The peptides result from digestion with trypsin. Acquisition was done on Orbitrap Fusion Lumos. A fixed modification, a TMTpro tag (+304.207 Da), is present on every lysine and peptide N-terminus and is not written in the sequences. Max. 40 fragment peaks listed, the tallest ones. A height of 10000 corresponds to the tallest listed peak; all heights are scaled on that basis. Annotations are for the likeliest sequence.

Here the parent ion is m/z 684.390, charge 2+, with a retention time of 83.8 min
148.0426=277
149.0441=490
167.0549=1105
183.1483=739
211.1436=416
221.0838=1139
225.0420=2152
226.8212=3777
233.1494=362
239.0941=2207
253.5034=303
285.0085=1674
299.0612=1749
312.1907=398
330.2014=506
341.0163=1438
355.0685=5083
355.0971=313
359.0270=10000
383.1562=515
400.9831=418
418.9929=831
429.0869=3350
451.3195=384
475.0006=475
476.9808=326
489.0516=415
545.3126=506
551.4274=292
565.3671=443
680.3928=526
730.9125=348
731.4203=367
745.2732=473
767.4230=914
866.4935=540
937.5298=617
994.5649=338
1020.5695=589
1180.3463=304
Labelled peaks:
* 233.1494 = y2 +LT
* 330.2014 = y3 +P
* 565.3671 = b2 +FL
* 680.3928 = b3 +N(deam)
* 767.4230 = b4 +S
* 866.4935 = b5 +V
* 937.5298 = b6 +A
* 312.1907 = y3-H2O
* 1020.5695 = b7-H2O
Rank 1: FLN(deam)SVATPLT (good, 90%)
Monoisotopic mass: 1366.7669 Da | Share of listed intensity explained: 10% | Protein match: Alpha/beta hydrolase (Bd0393, Q6MQR7) | Position in protein: 244-253 | Protein's organism: Bdellovibrio bacteriovorus | Neutral mass: 1366.765 Da